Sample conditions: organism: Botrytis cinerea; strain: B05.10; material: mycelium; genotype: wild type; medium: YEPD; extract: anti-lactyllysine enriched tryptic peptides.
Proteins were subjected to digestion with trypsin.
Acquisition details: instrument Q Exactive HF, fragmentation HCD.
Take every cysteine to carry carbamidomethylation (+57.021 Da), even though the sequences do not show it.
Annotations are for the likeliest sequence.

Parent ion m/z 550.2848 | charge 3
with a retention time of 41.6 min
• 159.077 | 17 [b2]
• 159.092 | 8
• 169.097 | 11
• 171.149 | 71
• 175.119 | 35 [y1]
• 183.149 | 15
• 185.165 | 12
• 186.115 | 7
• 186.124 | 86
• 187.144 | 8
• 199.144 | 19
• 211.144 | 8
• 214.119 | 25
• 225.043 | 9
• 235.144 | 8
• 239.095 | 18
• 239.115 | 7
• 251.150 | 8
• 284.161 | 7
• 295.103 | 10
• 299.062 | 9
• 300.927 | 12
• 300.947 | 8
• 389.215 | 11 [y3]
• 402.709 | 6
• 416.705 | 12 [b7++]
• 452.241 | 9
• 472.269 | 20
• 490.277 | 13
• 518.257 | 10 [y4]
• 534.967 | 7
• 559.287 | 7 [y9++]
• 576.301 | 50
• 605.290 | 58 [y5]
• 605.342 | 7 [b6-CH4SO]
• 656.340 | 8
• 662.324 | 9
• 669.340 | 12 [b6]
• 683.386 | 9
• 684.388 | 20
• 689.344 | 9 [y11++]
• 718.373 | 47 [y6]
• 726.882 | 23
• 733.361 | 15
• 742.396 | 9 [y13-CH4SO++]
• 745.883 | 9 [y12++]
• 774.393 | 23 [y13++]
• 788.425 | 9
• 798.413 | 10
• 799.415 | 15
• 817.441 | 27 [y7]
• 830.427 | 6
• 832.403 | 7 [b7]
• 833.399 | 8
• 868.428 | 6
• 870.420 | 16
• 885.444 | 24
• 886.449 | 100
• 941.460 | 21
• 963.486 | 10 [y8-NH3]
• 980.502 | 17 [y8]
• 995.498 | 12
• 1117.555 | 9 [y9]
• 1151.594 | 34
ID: TGLM(ox)IHYVISEVDR - confident
Calculated mass: 1647.8290 Da
Bonds covered: 11 of 13
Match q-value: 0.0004
Observed mass: 1647.833 Da
Stretches of unproven order: M4-I5, V12-D13